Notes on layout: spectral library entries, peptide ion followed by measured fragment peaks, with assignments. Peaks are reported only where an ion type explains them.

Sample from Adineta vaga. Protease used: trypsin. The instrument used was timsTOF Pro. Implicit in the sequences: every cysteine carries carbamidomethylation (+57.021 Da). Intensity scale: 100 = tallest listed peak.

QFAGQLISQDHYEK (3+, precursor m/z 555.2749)
330.143 [11.6%] (b3-NH3) / 370.211 [16.7%] (int AGQL) / 387.166 [9.3%] (b4-NH3) / 404.195 [11.1%] (b4) / 453.704 [12.0%] (y7++) / 468.185 [18.9%] (int SQDH)
514.243 [27.2%] (b5-H2O) / 515.227 [9.8%] (b5-NH3) / 532.252 [24.8%] (b5) / 576.276 [28.9%] (y4) / 622.305 [13.2%] (y10-NH3++) / 627.327 [55.1%] (b6-H2O)
645.337 [9.7%] (b6) / 691.307 [31.0%] (y5) / 750.347 [26.6%] (b13-H2O++) / 819.367 [33.9%] (y6) / 888.385 [12.2%] (y7-H2O) / 889.383 [17.8%] (y7-NH3)
906.393 [100.0%] (y7) / 1019.476 [23.0%] (y8) / 1020.478 [24.9%] (y8 isotope) / 1132.568 [12.3%] (y9)
Probability: 0.99